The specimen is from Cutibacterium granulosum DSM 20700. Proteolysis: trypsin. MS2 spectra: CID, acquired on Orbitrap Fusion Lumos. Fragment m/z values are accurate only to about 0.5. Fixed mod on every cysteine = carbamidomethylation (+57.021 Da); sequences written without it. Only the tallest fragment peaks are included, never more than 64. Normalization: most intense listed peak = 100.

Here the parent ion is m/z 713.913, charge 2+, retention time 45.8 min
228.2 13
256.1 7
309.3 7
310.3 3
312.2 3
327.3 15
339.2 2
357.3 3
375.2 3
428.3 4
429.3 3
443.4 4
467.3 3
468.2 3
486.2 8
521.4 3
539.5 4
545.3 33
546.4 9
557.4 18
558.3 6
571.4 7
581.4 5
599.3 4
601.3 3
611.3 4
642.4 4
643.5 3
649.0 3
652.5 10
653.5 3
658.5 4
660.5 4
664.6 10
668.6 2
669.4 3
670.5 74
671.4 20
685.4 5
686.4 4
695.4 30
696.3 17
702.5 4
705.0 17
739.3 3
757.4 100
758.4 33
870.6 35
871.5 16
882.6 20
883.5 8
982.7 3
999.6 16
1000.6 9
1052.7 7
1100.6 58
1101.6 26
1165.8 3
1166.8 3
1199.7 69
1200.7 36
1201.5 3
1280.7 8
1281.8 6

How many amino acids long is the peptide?
13 residues in total.

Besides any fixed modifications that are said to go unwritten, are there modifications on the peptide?
No reportable modification.

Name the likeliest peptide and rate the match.
#1 VKVTEIPDGLLDK (99%)

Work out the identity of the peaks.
[(228.2, "b2"), (309.3, "b3-18"), (327.3, "b3"), (357.3, "y3-18"), (375.2, "y3"), (428.3, "b4"), (539.5, "b5-18"), (545.3, "y5"), (546.4, "y5 iso1"), (557.4, "b5"), (558.3, "b5 iso1"), (642.4, "y6-18"), (652.5, "b6-18"), (660.5, "y6"), (664.6, "y12^2"), (670.5, "b6"), (671.4, "b6 iso1"), (705.0, "precursor-18^2"), (739.3, "y7-18"), (757.4, "y7"), (758.4, "y7 iso1"), (870.6, "y8"), (871.5, "y8 iso1"), (882.6, "b8"), (883.5, "b8 iso1"), (999.6, "y9"), (1000.6, "y9 iso1"), (1052.7, "b10"), (1100.6, "y10"), (1101.6, "y10 iso1"), (1165.8, "b11"), (1199.7, "y11"), (1200.7, "y11 iso1"), (1280.7, "b12"), (1281.8, "b12 iso1")]

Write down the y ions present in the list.
y3, y5, y6, y7, y8, y9, y10, y11 and y12.

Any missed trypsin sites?
1 altogether: after K2.

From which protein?
Glycine cleavage system H protein (gcvH, A0A9X5LUX4), residues 102 to 114.

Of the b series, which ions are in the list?
b2, b3, b4, b5, b6, b8, b10, b11 and b12.